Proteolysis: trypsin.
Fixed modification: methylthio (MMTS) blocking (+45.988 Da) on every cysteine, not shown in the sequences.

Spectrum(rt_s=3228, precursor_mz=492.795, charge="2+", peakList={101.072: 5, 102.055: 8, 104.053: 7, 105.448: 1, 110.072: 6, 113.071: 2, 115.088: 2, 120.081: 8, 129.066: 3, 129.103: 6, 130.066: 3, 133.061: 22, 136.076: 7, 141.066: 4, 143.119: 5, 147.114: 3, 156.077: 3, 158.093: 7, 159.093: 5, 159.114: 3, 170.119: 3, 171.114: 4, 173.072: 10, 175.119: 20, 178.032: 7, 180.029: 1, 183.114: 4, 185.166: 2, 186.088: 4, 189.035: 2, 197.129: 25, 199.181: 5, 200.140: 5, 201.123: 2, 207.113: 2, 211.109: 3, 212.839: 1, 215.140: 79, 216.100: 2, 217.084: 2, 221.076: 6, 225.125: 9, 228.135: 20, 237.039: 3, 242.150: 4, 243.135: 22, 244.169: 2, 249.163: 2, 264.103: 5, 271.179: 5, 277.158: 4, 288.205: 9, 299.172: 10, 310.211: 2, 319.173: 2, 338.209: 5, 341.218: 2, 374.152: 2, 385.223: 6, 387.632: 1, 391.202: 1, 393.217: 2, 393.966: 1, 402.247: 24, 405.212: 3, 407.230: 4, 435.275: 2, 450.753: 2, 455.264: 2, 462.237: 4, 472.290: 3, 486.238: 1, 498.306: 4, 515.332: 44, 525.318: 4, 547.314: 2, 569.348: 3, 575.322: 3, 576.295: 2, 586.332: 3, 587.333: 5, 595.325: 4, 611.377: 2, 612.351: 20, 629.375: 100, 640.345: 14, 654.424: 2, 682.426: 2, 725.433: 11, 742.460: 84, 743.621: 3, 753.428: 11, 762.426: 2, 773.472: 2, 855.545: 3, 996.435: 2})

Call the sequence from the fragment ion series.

The precursor at m/z 492.795, charge 2+, has a neutral mass of 983.575 Da.

y-ion series, C-terminus onward, starting at 19.018 (water plus a proton):
y1 175.119: +156.101 = R
y2 288.205: +113.086 = L/I
y3 402.247: +114.042 = N
y4 515.332: +113.085 = L/I
y5 629.375: +114.043 = N
y6 742.460: +113.085 = L/I
y7 855.545: +113.085 = L/I
Interval from the last y ion to the full peptide (MH+): 129.04 = E

The match is the peptide ELLNLNLR. Its calculated mass is 983.576 Da. The ladders do not distinguish L from I.

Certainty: 0.99
Explained peaks: 175.119 y1, 288.205 y2, 402.247 y3, 515.332 y4, 629.375 y5, 742.460 y6, 855.545 y7, 243.135 b2, 158.093 y1-NH3, 271.179 y2-NH3, 385.223 y3-NH3, 498.306 y4-NH3, 612.351 y5-NH3, 725.433 y6-NH3, 225.125 b2-H2O, 338.209 b3-H2O, 102.055 a1, 215.140 a2, 200.140 internal LN-CO, 228.135 internal LN, 341.218 internal LLN, 455.264 internal LNLN